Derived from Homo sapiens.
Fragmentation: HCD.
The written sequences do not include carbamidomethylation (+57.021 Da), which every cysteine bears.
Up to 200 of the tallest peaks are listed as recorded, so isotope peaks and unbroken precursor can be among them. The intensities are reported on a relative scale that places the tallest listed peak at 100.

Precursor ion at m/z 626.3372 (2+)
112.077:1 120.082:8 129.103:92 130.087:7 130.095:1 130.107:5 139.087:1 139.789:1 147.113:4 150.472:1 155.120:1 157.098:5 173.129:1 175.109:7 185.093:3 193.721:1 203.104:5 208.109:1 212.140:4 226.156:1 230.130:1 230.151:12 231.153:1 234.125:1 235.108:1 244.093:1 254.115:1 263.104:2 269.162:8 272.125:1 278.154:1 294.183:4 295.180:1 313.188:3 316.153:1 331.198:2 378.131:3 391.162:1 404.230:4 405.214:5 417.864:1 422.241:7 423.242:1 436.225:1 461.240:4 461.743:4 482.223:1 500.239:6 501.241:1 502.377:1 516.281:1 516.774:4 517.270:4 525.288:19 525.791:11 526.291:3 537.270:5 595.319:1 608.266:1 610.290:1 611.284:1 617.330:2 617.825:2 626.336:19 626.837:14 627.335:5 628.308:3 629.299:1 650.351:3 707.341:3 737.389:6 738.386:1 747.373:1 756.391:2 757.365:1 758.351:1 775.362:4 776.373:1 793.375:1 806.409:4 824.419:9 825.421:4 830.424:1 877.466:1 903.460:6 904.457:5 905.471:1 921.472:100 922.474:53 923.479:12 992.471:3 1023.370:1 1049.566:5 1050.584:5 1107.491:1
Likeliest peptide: TTKPSSLDQFK (0.99)
Calculated mass: 1250.6507 Da
Labelled peaks: 120.082 [Imm-F], 129.103 [y1-H2O], 130.087 [y1-NH3], 130.107 [y1-H2O M+1], 147.113 [y1], 175.109 [a2], 185.093 [b2-H2O], 203.104 [b2], 212.140 [int(TK-H2O)], 226.156 [int(KP)], 230.151 [int(TK)], 231.153 [int(TK) M+1], 244.093 [int(DQ)], 254.115 [int(PSS-H2O)], 272.125 [int(PSS)], 294.183 [y2], 313.188 [b3-H2O], 316.153 [int(SLD)], 331.198 [b3], 391.162 [int(DQF)], 404.230 [y3-H2O], 405.214 [y3-NH3], 422.241 [y3], 423.242 [y3 M+1], 461.240 [y8++], 461.743 [y8++ M+1], 500.239 [int(PSSLD)], 501.241 [int(PSSLD) M+1], 516.281 [y9-H2O++], 516.774 [y9-NH3++], 525.288 [y9++], 525.791 [y9++ M+1], 526.291 [y9++ M+2], 537.270 [y4], 617.330 [precursor-H2O++], 626.336 [precursor++], 626.837 [precursor++ M+1], 627.335 [precursor++ M+2], 650.351 [y5], 737.389 [y6], 738.386 [y6 M+1], 806.409 [y7-H2O], 824.419 [y7], 825.421 [y7 M+1], 830.424 [b8], 903.460 [y8-H2O], 904.457 [y8-H2O M+1], 921.472 [y8], 922.474 [y8 M+1], 923.479 [y8 M+2], 1049.566 [y9]